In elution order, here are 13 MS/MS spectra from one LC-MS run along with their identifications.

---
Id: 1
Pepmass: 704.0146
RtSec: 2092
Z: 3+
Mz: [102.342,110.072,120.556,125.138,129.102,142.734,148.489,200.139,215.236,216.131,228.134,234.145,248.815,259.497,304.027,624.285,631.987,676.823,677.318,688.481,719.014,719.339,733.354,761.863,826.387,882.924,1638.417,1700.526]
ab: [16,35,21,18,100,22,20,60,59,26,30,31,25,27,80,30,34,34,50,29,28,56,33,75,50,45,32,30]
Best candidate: SEKLEGLHHNEFNRNER selected as M+1
Confidence: 0.90
Elemental formula: C88H137N31O30
Theoretical neutral mass: 2108.0148 Da
Explained intensity: 25%
Neutral mass: 2109.022 Da (M+1 peak)
Labelled peaks:
110.072 H immonium
676.823 y10^2+
733.354 y11^2+
761.863 y12^2+
826.387 y13^2+
882.924 y14^2+

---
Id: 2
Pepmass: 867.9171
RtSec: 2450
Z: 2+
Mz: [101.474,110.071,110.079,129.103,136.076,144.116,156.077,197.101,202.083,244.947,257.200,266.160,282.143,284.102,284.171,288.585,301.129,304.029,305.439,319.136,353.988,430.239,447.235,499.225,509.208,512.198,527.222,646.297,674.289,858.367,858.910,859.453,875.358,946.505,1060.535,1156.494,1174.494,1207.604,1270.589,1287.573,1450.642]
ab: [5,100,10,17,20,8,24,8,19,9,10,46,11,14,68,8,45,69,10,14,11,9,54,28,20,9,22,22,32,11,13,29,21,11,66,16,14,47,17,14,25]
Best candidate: SNTSHFGGSPTTIYHK selected as M+1
Confidence: 0.99
Elemental formula: C76H112N22O25
Theoretical neutral mass: 1732.8169 Da
Explained intensity: 74%
Neutral mass: 1733.820 Da (M+1 peak)
Labelled peaks:
110.071 H immonium
129.103 y1-H2O
136.076 Y immonium
202.083 b2
266.160 y2-H2O
284.171 y2
301.129 internal YH
447.235 y3
499.225 a5
509.208 b5-H2O
527.222 b5
674.289 b6
858.910 precursor-NH3^2+
859.453 y7
875.358 b9
946.505 y8
1060.535 y10
1156.494 b12-H2O
1174.494 b12
1207.604 y11
1270.589 b13-NH3
1287.573 b13
1450.642 b14

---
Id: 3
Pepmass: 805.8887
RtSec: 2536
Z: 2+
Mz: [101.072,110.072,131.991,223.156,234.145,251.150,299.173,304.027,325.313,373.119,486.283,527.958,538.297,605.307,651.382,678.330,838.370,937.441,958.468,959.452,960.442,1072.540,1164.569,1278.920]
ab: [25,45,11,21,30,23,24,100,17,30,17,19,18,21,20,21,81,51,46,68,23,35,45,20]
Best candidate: VAQM[Oxidation]GGLVC[Carbamidomethyl]TSANASK selected as M+1
Confidence: 0.90
Elemental formula: C64H112N20O24S2
Theoretical neutral mass: 1608.7600 Da
Explained intensity: 32%
Neutral mass: 1609.763 Da (M+1 peak)
Labelled peaks:
101.072 Q immonium
234.145 y2
299.173 b3
838.370 y8
937.441 y9
1164.569 y12

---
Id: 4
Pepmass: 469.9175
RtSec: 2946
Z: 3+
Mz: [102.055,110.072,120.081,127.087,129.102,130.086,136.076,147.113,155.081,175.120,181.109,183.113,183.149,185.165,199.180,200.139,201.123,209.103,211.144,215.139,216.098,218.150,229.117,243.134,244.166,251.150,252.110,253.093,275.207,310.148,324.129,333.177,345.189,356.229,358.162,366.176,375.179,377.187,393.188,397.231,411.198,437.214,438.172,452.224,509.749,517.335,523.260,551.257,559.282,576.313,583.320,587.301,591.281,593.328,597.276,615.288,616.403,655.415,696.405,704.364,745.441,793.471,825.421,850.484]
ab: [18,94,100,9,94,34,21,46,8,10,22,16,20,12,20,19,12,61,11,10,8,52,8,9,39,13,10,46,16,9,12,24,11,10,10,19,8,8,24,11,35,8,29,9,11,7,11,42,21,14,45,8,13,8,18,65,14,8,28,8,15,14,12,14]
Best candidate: HATTFGPLIHN[Deamidated]AK
Confidence: 0.99
Elemental formula: C64H98N18O18
Theoretical neutral mass: 1406.7306 Da
Explained intensity: 69%
Neutral mass: 1406.731 Da
Labelled peaks:
110.072 H immonium
120.081 F immonium
127.087 internal GP-CO
129.102 y1-H2O
130.086 y1-NH3
147.113 y1
155.081 internal GP
181.109 a2
183.149 internal PL-CO
200.139 y2-H2O
201.123 y2-NH3
209.103 b2
211.144 internal PL
218.150 y2
251.150 internal IH
253.093 internal HN[Deamidated]
310.148 b3
324.129 internal HN[Deamidated]A
333.177 y3
366.176 internal IHN[Deamidated]
393.188 b4-H2O
397.231 y7^2+
411.198 b4
437.214 internal IHN[Deamidated]A
452.224 y4-H2O
576.313 internal PLIHN[Deamidated]
583.320 y5
597.276 b6-H2O
615.288 b6
696.405 y6
825.421 b8
850.484 y8

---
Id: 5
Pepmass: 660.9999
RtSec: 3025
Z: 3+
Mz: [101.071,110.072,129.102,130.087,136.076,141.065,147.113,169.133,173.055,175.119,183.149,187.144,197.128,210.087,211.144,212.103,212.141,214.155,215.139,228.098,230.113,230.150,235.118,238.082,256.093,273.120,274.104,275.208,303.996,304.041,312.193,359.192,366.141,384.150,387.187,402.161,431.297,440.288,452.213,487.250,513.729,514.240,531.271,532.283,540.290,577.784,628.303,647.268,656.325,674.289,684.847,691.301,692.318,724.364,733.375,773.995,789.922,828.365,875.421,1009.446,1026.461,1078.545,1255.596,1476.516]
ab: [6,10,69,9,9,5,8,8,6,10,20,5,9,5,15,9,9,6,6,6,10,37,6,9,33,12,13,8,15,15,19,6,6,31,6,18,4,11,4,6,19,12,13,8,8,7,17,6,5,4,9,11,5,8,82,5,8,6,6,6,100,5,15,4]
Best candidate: DGTQIPITKPTHC[Carbamidomethyl]PVC[Carbamidomethyl]R selected as M+1
Confidence: 0.99
Elemental formula: C83H138N26O26S2
Theoretical neutral mass: 1978.9717 Da
Explained intensity: 69%
Neutral mass: 1979.978 Da (M+1 peak)
Labelled peaks:
101.071 Q immonium
110.072 H immonium
169.133 internal PV-CO
173.055 b2
175.119 y1
183.149 internal IP-CO
187.144 internal IT-CO
197.128 internal PV
211.144 internal IP
212.103 internal TQ-H2O
212.141 internal TK-H2O
215.139 internal IT
230.113 internal TQ
230.150 internal TK
256.093 b3-H2O
274.104 b3
312.193 internal PIT
384.150 b4-H2O
402.161 b4
440.288 internal PITK
513.729 y8^2+
514.240 y4-NH3
531.271 y4
577.784 y9^2+
628.303 y10^2+
684.847 y11^2+
691.301 y5
692.318 internal PTHC[Carbamidomethyl]PV
724.364 y12-H2O^2+
733.375 y12^2+
789.922 y13^2+
828.365 y6
1026.461 y8
1255.596 y10

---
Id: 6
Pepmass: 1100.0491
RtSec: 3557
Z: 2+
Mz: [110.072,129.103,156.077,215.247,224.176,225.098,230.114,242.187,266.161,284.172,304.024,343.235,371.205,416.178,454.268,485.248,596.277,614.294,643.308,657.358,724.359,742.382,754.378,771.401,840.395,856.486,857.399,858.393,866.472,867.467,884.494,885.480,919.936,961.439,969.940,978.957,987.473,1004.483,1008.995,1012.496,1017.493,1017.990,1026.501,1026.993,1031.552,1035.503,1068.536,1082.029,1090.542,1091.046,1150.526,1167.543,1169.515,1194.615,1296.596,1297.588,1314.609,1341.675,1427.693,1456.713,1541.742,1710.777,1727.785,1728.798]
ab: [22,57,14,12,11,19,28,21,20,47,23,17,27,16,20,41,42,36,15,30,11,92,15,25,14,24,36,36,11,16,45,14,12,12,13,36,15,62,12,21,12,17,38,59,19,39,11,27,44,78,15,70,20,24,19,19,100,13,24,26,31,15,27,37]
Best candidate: KLTQGENIFYFDKENSHK selected as M+1
Confidence: 0.99
Elemental formula: C99H148N26O31
Theoretical neutral mass: 2197.0804 Da
Explained intensity: 83%
Neutral mass: 2198.084 Da (M+1 peak)
Labelled peaks:
110.072 H immonium
129.103 y1-H2O
224.176 b2-H2O
225.098 internal SH
230.114 internal TQ
242.187 b2
266.161 y2-H2O
284.172 y2
343.235 b3
371.205 y3
416.178 internal TQGE
454.268 b4-NH3
485.248 y4
596.277 y5-H2O
614.294 y5
657.358 b6
742.382 y6
754.378 b7-NH3
771.401 b7
840.395 y7-NH3
856.486 a8
866.472 b8-H2O
867.467 b8-NH3
884.494 b8
978.957 y16^2+
1004.483 y8
1017.493 b17-H2O^2+
1017.990 b17-NH3^2+
1026.501 b17^2+
1026.993 y17-NH3^2+
1031.552 b9
1035.503 y17^2+
1090.542 precursor-H2O^2+
1091.046 precursor-NH3^2+
1150.526 y9-NH3
1167.543 y9
1194.615 b10
1296.596 y10-H2O
1297.588 y10-NH3
1314.609 y10
1341.675 b11
1427.693 y11
1456.713 b12
1541.742 y12
1710.777 y14-NH3
1727.785 y14
1728.798 y14 isotope

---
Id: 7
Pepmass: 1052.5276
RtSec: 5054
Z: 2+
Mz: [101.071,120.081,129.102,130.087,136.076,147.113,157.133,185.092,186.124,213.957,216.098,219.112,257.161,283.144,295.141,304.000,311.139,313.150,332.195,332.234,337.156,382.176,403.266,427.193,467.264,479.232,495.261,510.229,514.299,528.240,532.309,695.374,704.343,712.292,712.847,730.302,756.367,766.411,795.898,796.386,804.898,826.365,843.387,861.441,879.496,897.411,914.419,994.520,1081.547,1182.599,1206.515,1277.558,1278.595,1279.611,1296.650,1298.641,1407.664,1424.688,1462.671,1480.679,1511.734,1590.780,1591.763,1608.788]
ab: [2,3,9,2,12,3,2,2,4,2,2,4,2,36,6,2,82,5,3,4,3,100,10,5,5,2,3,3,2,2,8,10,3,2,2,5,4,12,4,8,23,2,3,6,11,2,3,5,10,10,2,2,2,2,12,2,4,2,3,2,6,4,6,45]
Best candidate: YFALPSQNTSDLAYEAGKK selected as M+1
Confidence: 0.99
Elemental formula: C95H143N23O31
Theoretical neutral mass: 2102.0320 Da
Explained intensity: 91%
Neutral mass: 2103.041 Da (M+1 peak)
Labelled peaks:
101.071 Q immonium
120.081 F immonium
129.102 y1-H2O
130.087 y1-NH3
136.076 Y immonium
147.113 y1
185.092 internal PS
186.124 internal GK
216.098 internal SQ
219.112 internal FA
257.161 internal AGK
283.144 a2
295.141 internal PSQ-H2O
311.139 b2
313.150 internal PSQ
332.195 internal FAL
382.176 b3
403.266 y4
427.193 internal PSQN
467.264 a4
495.261 b4
514.299 y5-H2O
528.240 internal PSQNT
532.309 y5
695.374 y6
704.343 y13-NH3^2+
712.847 y13^2+
756.367 y14^2+
766.411 y7
795.898 y15-H2O^2+
796.386 y15-NH3^2+
804.898 y15^2+
861.441 y16^2+
879.496 y8
994.520 y9
1081.547 y10
1182.599 y11
1279.611 y12-NH3
1296.650 y12
1407.664 y13-NH3
1424.688 y13
1511.734 y14
1590.780 y15-H2O
1591.763 y15-NH3
1608.788 y15

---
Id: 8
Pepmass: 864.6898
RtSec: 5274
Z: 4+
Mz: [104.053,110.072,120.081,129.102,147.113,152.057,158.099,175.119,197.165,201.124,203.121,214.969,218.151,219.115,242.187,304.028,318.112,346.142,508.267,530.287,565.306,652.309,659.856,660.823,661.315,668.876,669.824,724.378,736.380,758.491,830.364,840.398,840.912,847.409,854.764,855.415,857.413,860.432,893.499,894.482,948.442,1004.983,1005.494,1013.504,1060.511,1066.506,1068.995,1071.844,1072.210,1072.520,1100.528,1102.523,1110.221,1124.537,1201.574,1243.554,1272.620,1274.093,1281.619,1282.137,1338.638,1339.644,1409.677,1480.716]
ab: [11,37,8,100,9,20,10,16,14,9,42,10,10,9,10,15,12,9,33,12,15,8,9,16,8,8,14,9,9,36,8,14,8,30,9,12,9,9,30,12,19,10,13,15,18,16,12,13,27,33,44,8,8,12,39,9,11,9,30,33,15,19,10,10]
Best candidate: KIAEVNTHPSLQQITDAQAAHTSGVYEYINR selected as M+1
Confidence: 0.90
Also possible: KIAEVNTHPSLQQ[Deamidated]ITDAQAAHTSGVYEYINR (0.05)
The 1 Da shift has two readings: isotope or deamidation.
Elemental formula: C150H236N44O50
Theoretical neutral mass: 3453.7277 Da
Explained intensity: 43%
Neutral mass: 3454.730 Da (M+1 peak)
Labelled peaks for the leading candidate:
110.072 H immonium
175.119 y1
201.124 internal SL
242.187 b2
530.287 b10-H2O^2+
565.306 y4
659.856 b12^2+
660.823 y11-H2O^2+
661.315 y11-NH3^2+
669.824 y11^2+
840.398 y15^2+
854.764 y23^3+
857.413 y6
893.499 b8
948.442 y17^2+
1004.983 y18^2+
1013.504 y8
1060.511 y19-NH3^2+
1071.844 y29^3+
1100.528 y9
1124.537 y20-NH3^2+
1201.574 y10
1272.620 y23-H2O^2+
1281.619 y23^2+
1338.638 y11
1339.644 y11 isotope
1409.677 y12
1480.716 y13

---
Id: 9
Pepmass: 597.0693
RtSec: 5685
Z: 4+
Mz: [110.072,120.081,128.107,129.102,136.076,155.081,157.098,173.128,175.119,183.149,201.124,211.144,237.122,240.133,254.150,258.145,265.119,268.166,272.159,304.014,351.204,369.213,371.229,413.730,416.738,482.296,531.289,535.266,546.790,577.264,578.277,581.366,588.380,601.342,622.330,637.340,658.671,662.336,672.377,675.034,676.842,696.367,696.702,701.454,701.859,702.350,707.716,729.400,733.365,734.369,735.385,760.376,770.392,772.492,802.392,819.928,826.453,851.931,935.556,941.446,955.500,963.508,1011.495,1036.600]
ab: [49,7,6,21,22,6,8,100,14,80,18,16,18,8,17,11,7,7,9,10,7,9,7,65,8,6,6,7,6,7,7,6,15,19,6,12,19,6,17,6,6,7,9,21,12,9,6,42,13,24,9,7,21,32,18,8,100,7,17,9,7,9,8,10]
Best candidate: SIPIGTIVHNIEM[Oxidation]HPGAGGQLAR selected as M+1
Confidence: 0.99
Elemental formula: C103H170N32O31S
Theoretical neutral mass: 2383.2430 Da
Explained intensity: 65%
Neutral mass: 2384.248 Da (M+1 peak)
Labelled peaks:
110.072 H immonium
155.081 internal PG
173.128 a2
175.119 y1
183.149 internal IP-CO
201.124 b2
211.144 internal IP
254.150 internal IGT-H2O
268.166 internal PIG
272.159 internal IGT
369.213 internal PIGT
371.229 internal GTIV
413.730 y9^2+
482.296 internal PIGTI
535.266 y15^3+
546.790 y21^4+
581.366 internal PIGTIV
601.342 y6
658.671 y19^3+
672.377 y7
676.842 y13^2+
696.367 y20^3+
696.702 y20^3+ isotope
729.400 y8
770.392 y15-CH4SO^2+
802.392 y15^2+
819.928 y16-CH4SO^2+
826.453 y9
851.931 y16^2+
963.508 y10

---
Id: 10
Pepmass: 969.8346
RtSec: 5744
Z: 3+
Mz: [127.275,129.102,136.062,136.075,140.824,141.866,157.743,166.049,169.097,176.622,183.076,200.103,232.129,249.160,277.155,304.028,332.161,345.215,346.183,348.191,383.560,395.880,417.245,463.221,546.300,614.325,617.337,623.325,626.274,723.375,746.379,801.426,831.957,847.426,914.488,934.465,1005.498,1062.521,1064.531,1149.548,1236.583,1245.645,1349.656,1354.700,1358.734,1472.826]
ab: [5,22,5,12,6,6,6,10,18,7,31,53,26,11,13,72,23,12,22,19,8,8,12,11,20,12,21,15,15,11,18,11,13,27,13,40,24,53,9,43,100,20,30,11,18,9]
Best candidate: AQPAYIKIEGSTQGLISSGASTEASIGNR selected as M+1
Confidence: 0.90
Elemental formula: C123H204N36O45
Theoretical neutral mass: 2905.4781 Da
Explained intensity: 63%
Neutral mass: 2906.482 Da (M+1 peak)
Labelled peaks:
136.075 Y immonium
169.097 internal PA
183.076 b2-NH3
200.103 b2
249.160 internal YI-CO
277.155 internal YI
332.161 internal PAY
346.183 y3
348.191 internal AYI
546.300 y5
617.337 y6
723.375 y15-NH3^2+
746.379 y7
847.426 y8
914.488 b18-NH3^2+
934.465 y9
1005.498 y10
1062.521 y11
1149.548 y12
1236.583 y13
1349.656 y14

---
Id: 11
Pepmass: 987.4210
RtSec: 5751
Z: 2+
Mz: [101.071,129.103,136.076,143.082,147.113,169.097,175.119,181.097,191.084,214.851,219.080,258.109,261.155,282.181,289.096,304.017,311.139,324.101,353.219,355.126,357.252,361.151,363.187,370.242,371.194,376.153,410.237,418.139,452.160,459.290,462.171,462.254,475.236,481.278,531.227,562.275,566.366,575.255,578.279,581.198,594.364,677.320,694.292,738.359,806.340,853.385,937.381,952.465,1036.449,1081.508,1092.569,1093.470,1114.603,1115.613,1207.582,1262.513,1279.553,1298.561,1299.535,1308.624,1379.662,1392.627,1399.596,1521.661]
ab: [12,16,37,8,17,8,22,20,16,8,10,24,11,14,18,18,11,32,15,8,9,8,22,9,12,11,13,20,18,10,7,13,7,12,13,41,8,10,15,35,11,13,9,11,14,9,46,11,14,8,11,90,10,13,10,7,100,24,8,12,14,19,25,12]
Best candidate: YC[Carbamidomethyl]QEIWGVMEDSYHR selected as M+1
Confidence: 0.99
Elemental formula: C86H121N23O27S2
Theoretical neutral mass: 1971.8244 Da
Explained intensity: 53%
Neutral mass: 1972.827 Da (M+1 peak)
Labelled peaks:
101.071 Q immonium
136.076 Y immonium
175.119 y1
258.109 internal QE
289.096 internal C[Carbamidomethyl]Q
324.101 b2
371.194 internal QEI
418.139 internal C[Carbamidomethyl]QE
452.160 b3
475.236 y3
562.275 y4
581.198 b4
694.292 b5
806.340 y6
937.381 b7
1036.449 b8
1093.470 y9
1262.513 y10-NH3
1279.553 y10
1392.627 y11
1521.661 y12

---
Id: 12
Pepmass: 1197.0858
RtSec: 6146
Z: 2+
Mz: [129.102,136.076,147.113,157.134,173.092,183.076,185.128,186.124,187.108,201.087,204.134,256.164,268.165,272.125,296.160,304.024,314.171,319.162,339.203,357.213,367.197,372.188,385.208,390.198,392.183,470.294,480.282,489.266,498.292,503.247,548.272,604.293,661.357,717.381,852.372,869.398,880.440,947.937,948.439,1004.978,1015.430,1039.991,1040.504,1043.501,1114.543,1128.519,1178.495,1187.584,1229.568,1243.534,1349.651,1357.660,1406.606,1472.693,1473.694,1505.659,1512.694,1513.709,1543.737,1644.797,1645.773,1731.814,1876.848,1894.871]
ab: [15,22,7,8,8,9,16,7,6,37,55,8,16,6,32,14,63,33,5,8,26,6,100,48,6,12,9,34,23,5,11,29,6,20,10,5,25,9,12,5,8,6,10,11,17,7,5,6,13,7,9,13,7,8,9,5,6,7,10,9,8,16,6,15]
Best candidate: EAIAIYSTADKDAYYLDVADGK selected as M+1
Confidence: 0.99
Elemental formula: C107H162N24O38
Theoretical neutral mass: 2391.1482 Da
Explained intensity: 84%
Neutral mass: 2392.157 Da (M+1 peak)
Labelled peaks:
129.102 y1-H2O
136.076 Y immonium
147.113 y1
157.134 internal AI-CO
173.092 a2
183.076 b2-H2O
185.128 internal AI
186.124 y2-H2O
187.108 y2-NH3
201.087 b2
204.134 y2
256.164 internal AIA
296.160 b3-H2O
314.171 b3
319.162 y3
357.213 a4
367.197 b4-H2O
372.188 y4-H2O
385.208 b4
390.198 y4
392.183 internal YLD
470.294 a5
480.282 b5-H2O
489.266 y5
498.292 b5
604.293 y6
661.357 b6
717.381 y7
880.440 y8
947.937 y17^2+
948.439 y17^2+ isotope
1039.991 y19^2+
1043.501 y9
1114.543 y10
1187.584 precursor-H2O^2+
1229.568 y11
1349.651 b13
1357.660 y12
1472.693 y13
1473.694 y13 isotope
1543.737 y14
1731.814 y16
1876.848 y17-H2O
1894.871 y17

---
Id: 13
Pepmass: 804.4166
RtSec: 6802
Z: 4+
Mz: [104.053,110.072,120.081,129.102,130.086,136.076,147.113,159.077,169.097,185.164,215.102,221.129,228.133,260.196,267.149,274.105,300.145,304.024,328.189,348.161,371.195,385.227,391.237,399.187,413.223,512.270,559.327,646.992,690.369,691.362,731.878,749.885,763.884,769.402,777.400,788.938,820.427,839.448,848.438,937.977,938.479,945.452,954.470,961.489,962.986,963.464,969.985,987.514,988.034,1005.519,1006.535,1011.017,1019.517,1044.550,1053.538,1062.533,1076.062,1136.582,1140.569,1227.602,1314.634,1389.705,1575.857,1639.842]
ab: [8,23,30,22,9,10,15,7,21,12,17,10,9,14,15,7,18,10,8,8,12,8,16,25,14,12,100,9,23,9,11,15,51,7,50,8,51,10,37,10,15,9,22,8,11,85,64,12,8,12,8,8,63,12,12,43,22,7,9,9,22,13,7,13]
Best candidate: ISM[Oxidation]VNSDKGITNLHIPSDVIVDASMPAMLK selected as M+2
Confidence: 0.99
Elemental formula: C138H234N36O45S3
Theoretical neutral mass: 3211.6291 Da
Explained intensity: 70%
Neutral mass: 3213.637 Da (M+2 peak)
Labelled peaks:
104.053 M immonium
110.072 H immonium
129.102 y1-H2O
130.086 y1-NH3
147.113 y1
159.077 internal AS
169.097 internal PA
215.102 internal DV
228.133 internal NL
260.196 y2
274.105 internal DAS
328.189 internal DVI
348.161 b3
391.237 y3
399.187 internal PSDV
413.223 internal PAML
512.270 internal PSDVI
559.327 y5
646.992 b18^3+
690.369 y6
763.884 b14^2+
777.400 y7
820.427 b15^2+
848.438 y8
945.452 y9-H2O
963.464 y9
969.985 b18^2+
1019.517 b19^2+
1062.533 y10
1076.062 b20^2+
1389.705 b13
1575.857 b15-CH4SO
1639.842 b15

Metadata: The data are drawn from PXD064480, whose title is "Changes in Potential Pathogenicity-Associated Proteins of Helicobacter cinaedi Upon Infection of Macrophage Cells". The biological source of the sample is Helicobacter cinaedi CCUG 18818 = ATCC BAA-847. Experimental condition: strain: ATCC BAA-847. Digestion protease: trypsin. These spectra were measured on Q Exactive HF.